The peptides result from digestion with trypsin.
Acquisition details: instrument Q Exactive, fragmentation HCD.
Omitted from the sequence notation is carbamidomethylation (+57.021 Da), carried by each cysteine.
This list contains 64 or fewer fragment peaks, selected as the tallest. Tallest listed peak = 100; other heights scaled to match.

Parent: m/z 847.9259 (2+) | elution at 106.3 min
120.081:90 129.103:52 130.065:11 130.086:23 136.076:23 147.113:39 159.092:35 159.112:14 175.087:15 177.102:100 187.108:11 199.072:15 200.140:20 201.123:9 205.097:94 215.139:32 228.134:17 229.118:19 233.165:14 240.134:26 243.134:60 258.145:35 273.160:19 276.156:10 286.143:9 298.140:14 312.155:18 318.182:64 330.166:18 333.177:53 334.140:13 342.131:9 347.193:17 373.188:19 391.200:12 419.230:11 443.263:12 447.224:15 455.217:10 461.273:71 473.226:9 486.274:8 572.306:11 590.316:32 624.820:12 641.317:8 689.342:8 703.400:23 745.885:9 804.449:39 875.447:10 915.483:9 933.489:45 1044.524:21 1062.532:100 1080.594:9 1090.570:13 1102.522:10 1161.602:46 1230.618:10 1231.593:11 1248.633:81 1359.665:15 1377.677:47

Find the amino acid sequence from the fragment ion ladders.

Converting the precursor at m/z 847.9259 (2+) to neutral mass gives 1693.837 Da.

y ladder (C-terminus first), start = water + proton (19.018):
y1 147.113: +128.095 = K
y2 276.156: +129.043 = E
y3 333.177: +57.021 = G
y4 461.273: +128.096 = K
y5 590.316: +129.043 = E
y6 703.400: +113.084 = L/I
y7 804.449: +101.049 = T
y8 933.489: +129.040 = E
y9 1062.532: +129.043 = E
y10 1161.602: +99.070 = V
y11 1248.633: +87.031 = S
y12 1377.677: +129.044 = E
What remains between the final y ion and the whole peptide (MH+)? 317.17 = a gap (residues unknown)

The b ladder begins at 1.007 (a proton) and is read from the N-terminus:
b2 205.097: +204.090 = a gap consistent with F + G
b3 318.182: +113.085 = L/I
b4 447.224: +129.042 = E

From these steps alone: <204.090>LESVEETLEKGEK. L = Leu or Ile.

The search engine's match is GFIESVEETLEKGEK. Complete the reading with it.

The gap of 204.090 is GF, calculated 204.090.
The peptide's calculated mass is 1693.841 Da.

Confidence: 99%
Interpreted peaks:
  147.113 y(1)
  276.156 y(2)
  333.177 y(3)
  461.273 y(4)
  590.316 y(5)
  703.400 y(6)
  804.449 y(7)
  933.489 y(8)
  1062.532 y(9)
  1161.602 y(10)
  1248.633 y(11)
  624.820 y(11)++
  1377.677 y(12)
  689.342 y(12)++
  745.885 y(13)++
  205.097 b(2)
  318.182 b(3)
  447.224 b(4)
  129.103 y(1)-H2O
  130.086 y(1)-NH3
  258.145 y(2)-H2O
  443.263 y(4)-H2O
  572.306 y(5)-H2O
  915.483 y(8)-H2O
  1044.524 y(9)-H2O
  1230.618 y(11)-H2O
  1359.665 y(12)-H2O
  177.102 a(2)
  419.230 a(4)
  159.112 internal SV-CO
  187.108 internal SV
  201.123 internal VE-CO
  215.139 internal TL
  229.118 internal VE
  243.134 internal IE
  312.155 internal IES-H2O
  330.166 internal IES
  473.226 internal EETL
  120.081 immonium F